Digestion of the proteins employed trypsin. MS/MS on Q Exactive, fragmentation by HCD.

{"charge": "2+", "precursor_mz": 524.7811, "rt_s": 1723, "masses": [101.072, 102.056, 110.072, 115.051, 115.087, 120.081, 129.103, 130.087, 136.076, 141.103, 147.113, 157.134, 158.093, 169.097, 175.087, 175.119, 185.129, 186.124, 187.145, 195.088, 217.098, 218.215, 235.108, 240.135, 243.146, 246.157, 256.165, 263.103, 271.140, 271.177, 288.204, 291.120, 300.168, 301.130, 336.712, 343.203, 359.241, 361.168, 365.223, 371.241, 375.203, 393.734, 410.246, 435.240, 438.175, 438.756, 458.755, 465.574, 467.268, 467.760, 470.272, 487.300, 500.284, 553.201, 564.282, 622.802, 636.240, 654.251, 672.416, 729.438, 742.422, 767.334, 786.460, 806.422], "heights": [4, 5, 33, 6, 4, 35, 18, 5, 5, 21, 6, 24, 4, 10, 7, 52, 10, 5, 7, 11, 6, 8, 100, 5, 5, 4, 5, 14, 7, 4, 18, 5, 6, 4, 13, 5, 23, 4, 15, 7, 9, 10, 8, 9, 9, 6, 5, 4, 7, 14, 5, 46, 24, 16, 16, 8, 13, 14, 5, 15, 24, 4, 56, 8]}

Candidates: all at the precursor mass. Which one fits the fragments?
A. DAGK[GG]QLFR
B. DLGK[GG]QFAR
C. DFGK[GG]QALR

Choice C, DFGK[GG]QALR.

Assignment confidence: confident, 99%
Fragment ions: 101.072 (imm(Q)); 120.081 (imm(F)); 157.134 (int. AL-CO); 158.093 (y1-NH3); 175.119 (y1); 185.129 (int. AL); 235.108 (a2); 263.103 (b2); 271.177 (y2-NH3); 288.204 (y2); 300.168 (int. GK[GG]); 359.241 (y3); 365.223 (y5++); 393.734 (y6++); 458.755 (y7-NH3++); 467.268 (y7++); 470.272 (y4-NH3); 487.300 (y4); 729.438 (y5); 786.460 (y6)